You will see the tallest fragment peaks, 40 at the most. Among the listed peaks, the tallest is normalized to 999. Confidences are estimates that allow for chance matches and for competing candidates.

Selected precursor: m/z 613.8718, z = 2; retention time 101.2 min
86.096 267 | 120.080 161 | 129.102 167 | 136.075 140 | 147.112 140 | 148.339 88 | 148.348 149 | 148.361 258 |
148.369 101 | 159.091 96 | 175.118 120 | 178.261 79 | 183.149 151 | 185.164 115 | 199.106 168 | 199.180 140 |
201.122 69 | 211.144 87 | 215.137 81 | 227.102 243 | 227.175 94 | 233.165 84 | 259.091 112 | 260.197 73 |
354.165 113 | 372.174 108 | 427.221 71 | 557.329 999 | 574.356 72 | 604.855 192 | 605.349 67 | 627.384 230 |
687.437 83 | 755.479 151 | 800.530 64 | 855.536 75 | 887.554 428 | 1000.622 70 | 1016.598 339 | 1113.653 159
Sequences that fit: {"IPESLINSLIK": "99%"}
Calculated mass: 1225.7282 Da
Error: +0.7 ppm
Bonds covered: 8 of 10
Precursor neutral mass: 1225.729 Da
Fragment assignments: {"y10++": 557.329, "y8": 887.554, "y9": 1016.598, "imm(L/I)": 86.096, "int(PE)": 227.102, "int(PE-CO)": 199.106, "y1-H2O": 129.102, "y10": 1113.653, "a2": 183.149, "y1": 147.112, "int(LI-CO)": 199.180, "int(LI)": 227.175, "b2": 211.144, "y6": 687.437, "y2": 260.197, "y5": 574.356, "b4": 427.221, "int(SL)": 201.122, "y7": 800.530}

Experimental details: The sample: organism: Saccharomyces cerevisiae. Protease: trypsin. Method used for fragmentation: HCD.